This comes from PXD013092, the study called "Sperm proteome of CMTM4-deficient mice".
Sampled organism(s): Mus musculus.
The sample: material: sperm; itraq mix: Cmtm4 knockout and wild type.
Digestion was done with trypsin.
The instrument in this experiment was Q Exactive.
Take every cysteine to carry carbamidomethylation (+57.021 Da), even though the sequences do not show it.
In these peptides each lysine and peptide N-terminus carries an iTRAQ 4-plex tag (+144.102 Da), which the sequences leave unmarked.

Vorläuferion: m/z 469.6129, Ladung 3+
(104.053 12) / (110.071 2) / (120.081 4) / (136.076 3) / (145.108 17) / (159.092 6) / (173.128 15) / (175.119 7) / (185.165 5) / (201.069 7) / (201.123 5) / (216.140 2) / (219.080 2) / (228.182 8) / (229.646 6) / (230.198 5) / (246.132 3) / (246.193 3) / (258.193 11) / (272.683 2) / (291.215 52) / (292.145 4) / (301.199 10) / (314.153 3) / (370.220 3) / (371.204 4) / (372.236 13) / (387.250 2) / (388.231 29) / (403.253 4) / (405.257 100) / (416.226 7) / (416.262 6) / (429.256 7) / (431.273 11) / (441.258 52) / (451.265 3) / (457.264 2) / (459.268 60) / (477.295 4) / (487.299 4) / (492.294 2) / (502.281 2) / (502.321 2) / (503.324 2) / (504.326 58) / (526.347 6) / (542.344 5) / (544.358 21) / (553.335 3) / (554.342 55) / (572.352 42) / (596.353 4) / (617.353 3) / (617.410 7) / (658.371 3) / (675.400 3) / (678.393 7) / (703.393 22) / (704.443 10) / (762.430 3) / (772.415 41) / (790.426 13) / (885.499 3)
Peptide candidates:
#1 LNSLMSLVNK: firm, 99%
Chemical formula: C56[13C]6H111N15[15N]2O17S
Calculated monoisotopic mass: 1405.8207 Da
Mass error: -2.7 ppm
Cleavages seen: 9 of 9
Protein: 26S proteasome non-ATPase regulatory subunit 12 (Psmd12, Q9D8W5)
Location: 432-441
Precursor neutral mass: 1405.817 Da
Fragment matches:
(104.053 12) <imm M> / (110.071 2) <none> / (120.081 4) <none> / (136.076 3) <none> / (145.108 17) <intact tag> / (159.092 6) <none> / (173.128 15) <int(SL-28)> / (175.119 7) <none> / (185.165 5) <none> / (201.069 7) <int(MS-18)> / (201.123 5) <int(SL)> / (216.140 2) <none> / (219.080 2) <int(MS)> / (228.182 8) <none> / (229.646 6) <none> / (230.198 5) <a1> / (246.132 3) <none> / (246.193 3) <none> / (258.193 11) <b1> / (272.683 2) <none> / (291.215 52) <y1> / (292.145 4) <none> / (301.199 10) <none> / (314.153 3) <none> / (370.220 3) <none> / (371.204 4) <none> / (372.236 13) <b2> / (387.250 2) <y2-18> / (388.231 29) <y2-17> / (403.253 4) <none> / (405.257 100) <y2> / (416.226 7) <none> / (416.262 6) <none> / (429.256 7) <none> / (431.273 11) <a3> / (441.258 52) <b3-18> / (451.265 3) <none> / (457.264 2) <none> / (459.268 60) <b3> / (477.295 4) <none> / (487.299 4) <y3-17> / (492.294 2) <none> / (502.281 2) <none> / (502.321 2) <none> / (503.324 2) <none> / (504.326 58) <y3> / (526.347 6) <none> / (542.344 5) <none> / (544.358 21) <a4> / (553.335 3) <none> / (554.342 55) <b4-18> / (572.352 42) <b4> / (596.353 4) <none> / (617.353 3) <none> / (617.410 7) <y4> / (658.371 3) <none> / (675.400 3) <a5> / (678.393 7) <none> / (703.393 22) <b5> / (704.443 10) <y5> / (762.430 3) <a6> / (772.415 41) <b6-18> / (790.426 13) <b6> / (885.499 3) <b7-18>